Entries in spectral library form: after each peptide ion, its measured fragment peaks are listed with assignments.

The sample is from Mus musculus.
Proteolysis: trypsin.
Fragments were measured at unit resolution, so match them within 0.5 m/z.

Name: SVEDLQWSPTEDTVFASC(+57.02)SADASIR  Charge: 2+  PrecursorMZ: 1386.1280
{159.1, 37%}
{175.1, 32%} = y1
{187.2, 44%} = b2
{201.2, 17%}
{227.2, 18%}
{228.0, 18%}
{229.1, 16%}
{240.3, 15%}
{242.1, 24%}
{245.0, 19%}
{270.2, 14%} = y2-H2O
{288.2, 14%} = a3 or y2
{298.2, 23%} = b3-H2O
{315.2, 19%}
{343.3, 17%}
{357.2, 25%} = y3-H2O
{358.2, 18%}
{385.2, 24%}
{405.4, 21%}
{409.2, 19%}
{413.2, 27%} = b4-H2O
{431.2, 60%} = b4
{443.2, 14%}
{446.2, 100%} = y4
{447.2, 17%} = y4 13C
{456.3, 15%}
{468.5, 19%}
{484.3, 17%}
{486.2, 21%}
{498.4, 17%}
{499.3, 19%}
{516.2, 19%} = a5
{526.4, 38%} = b5-H2O
{527.1, 17%}
{543.3, 18%} = y5-H2O
{544.3, 25%} = b5
{555.3, 16%}
{561.3, 27%} = y5
{601.1, 16%}
{632.4, 15%} = y6
{643.3, 16%}
{672.3, 18%} = b6
{685.3, 15%}
{719.3, 14%} = y7
{823.4, 15%}
{858.3, 17%} = b7
{869.1, 16%}
{879.4, 23%} = y8
{910.7, 14%}
{966.5, 52%} = y9
{967.5, 28%} = y9 13C
{972.6, 16%}
{1037.5, 45%} = y10
{1038.5, 21%} = y10 13C
{1184.6, 87%} = y11
{1185.6, 30%} = y11 13C
{1210.2, 17%}
{1283.7, 26%} = y12
{1284.8, 15%} = y12 13C
{1499.8, 23%} = y14
{1826.8, 63%} = y17
{1827.9, 43%} = y17 13C
{1828.9, 15%}
{1913.8, 28%} = y18
ID confidence: secure, 99%

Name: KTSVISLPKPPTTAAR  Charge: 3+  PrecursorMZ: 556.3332
{175.1, 29%} = y1
{197.0, 22%}
{201.1, 22%}
{213.2, 24%} = b2-NH3
{215.2, 23%}
{226.2, 63%}
{233.1, 80%}
{240.2, 22%}
{241.2, 22%}
{261.1, 41%}
{262.0, 30%}
{272.1, 22%}
{279.1, 52%}
{296.2, 44%}
{308.7, 29%} = b6++ or y6++
{338.2, 27%}
{340.0, 22%}
{357.3, 96%} = y7++
{358.3, 34%}
{363.1, 22%}
{375.2, 31%}
{376.2, 41%}
{398.3, 22%} = b4-H2O
{409.1, 25%}
{418.3, 23%} = y4
{426.0, 24%}
{430.1, 22%}
{439.1, 29%}
{442.1, 29%}
{443.0, 32%}
{448.2, 26%}
{454.3, 24%}
{459.1, 23%}
{466.0, 25%}
{467.2, 28%}
{470.6, 24%}
{474.1, 43%}
{476.2, 22%}
{477.1, 22%}
{479.1, 36%}
{485.2, 22%}
{487.4, 22%}
{496.1, 24%}
{497.2, 40%}
{510.2, 24%}
{512.3, 37%}
{513.2, 28%}
{514.4, 22%}
{519.5, 29%}
{521.4, 23%}
{523.9, 31%}
{526.5, 23%} = y10++ or b10++
{528.4, 28%}
{536.1, 22%}
{538.2, 77%}
{539.2, 30%}
{616.4, 55%} = y6 or b6
{688.4, 53%}
{689.4, 22%}
{713.5, 100%} = y7
{714.5, 29%} = y7 13C
{729.5, 23%} = b7
{770.2, 22%} = y15++
{938.7, 57%} = y9
ID confidence: secure, 99%

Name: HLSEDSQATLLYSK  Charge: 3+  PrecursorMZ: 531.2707
{136.1, 27%} = immonium Y
{143.1, 39%}
{147.1, 22%} = y1
{175.1, 39%}
{187.1, 54%}
{201.2, 23%}
{215.1, 27%}
{217.1, 24%} = y2-NH3
{223.2, 29%} = a2
{234.2, 42%} = y2
{243.2, 20%}
{245.1, 26%}
{251.2, 35%} = b2
{272.2, 37%}
{315.1, 19%}
{316.0, 46%}
{326.3, 20%}
{334.8, 28%}
{338.1, 20%} = b3
{371.3, 27%}
{376.1, 19%}
{381.3, 26%}
{397.2, 42%} = y3
{416.2, 20%}
{458.4, 19%}
{460.4, 22%}
{463.2, 37%}
{467.2, 30%} = b4
{468.3, 18%}
{494.3, 23%}
{495.2, 23%}
{500.1, 21%}
{503.4, 23%}
{510.3, 71%} = y4
{511.3, 27%} = y4 13C
{513.2, 60%}
{514.2, 25%}
{520.3, 99%}
{521.4, 41%}
{522.4, 26%}
{578.7, 30%}
{580.6, 28%}
{581.3, 25%}
{582.3, 73%} = b5
{585.3, 26%}
{607.3, 33%}
{613.4, 100%}
{614.4, 49%}
{623.4, 20%} = y5
{631.3, 43%}
{634.2, 21%}
{648.4, 25%}
{651.3, 26%} = b6-H2O
{669.3, 23%} = b6
{698.4, 19%}
{724.4, 29%} = y6
{726.5, 43%}
{727.5, 23%}
{728.5, 20%}
{733.1, 19%}
{735.6, 20%}
{795.5, 19%} = y7
{833.5, 30%}
{834.4, 23%}
ID confidence: secure, 99%